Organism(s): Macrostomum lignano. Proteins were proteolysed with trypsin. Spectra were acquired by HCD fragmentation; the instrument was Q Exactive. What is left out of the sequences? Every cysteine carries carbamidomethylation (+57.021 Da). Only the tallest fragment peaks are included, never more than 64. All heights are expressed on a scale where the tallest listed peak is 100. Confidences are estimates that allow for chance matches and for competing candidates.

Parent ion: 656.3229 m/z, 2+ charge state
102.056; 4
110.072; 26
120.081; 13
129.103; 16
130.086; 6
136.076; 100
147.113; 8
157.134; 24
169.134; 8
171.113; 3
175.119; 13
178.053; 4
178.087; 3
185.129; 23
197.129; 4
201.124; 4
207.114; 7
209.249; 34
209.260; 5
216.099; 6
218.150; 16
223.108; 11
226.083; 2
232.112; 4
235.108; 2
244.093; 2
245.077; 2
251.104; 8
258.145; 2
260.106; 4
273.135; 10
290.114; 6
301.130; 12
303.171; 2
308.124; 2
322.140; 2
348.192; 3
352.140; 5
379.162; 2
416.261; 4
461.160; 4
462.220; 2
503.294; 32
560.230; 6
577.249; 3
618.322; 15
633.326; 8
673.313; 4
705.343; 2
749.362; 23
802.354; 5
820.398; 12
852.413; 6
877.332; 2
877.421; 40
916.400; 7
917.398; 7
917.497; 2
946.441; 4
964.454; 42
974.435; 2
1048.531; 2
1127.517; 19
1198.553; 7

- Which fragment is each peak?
  175.119 y1; 416.261 y4; 503.294 y5; 618.322 y6; 749.362 y7; 820.398 y8; 877.421 y9; 964.454 y10; 1127.517 y11; 1198.553 y12; 185.129 b2; 348.192 b3; 946.441 y10-H2O; 157.134 a2; 207.114 int AY-CO; 216.099 int SGA; 223.108 int YS-CO; 235.108 int AY; 251.104 int YS; 260.106 int GAM; 290.114 int YSG-H2O; 308.124 int YSG; 322.140 int AYS; 379.162 int AYSG; 136.076 immonium Y

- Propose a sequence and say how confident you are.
  LAYSGAMDSGALR
Probability: 99%

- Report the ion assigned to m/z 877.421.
  What appears at m/z 877.421 is y9, namely the last 9 residues (GAMDSGALR), charge 1+.

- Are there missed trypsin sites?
  No, none.

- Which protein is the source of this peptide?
  Uncharacterized protein (BOX15_Mlig005470g1, A0A267GML3), residues 214 to 226 (shared; other genes: 1).

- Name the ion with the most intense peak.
  The ion observed at m/z 136.076 is immonium Y. It represents the immonium ion of tyrosine.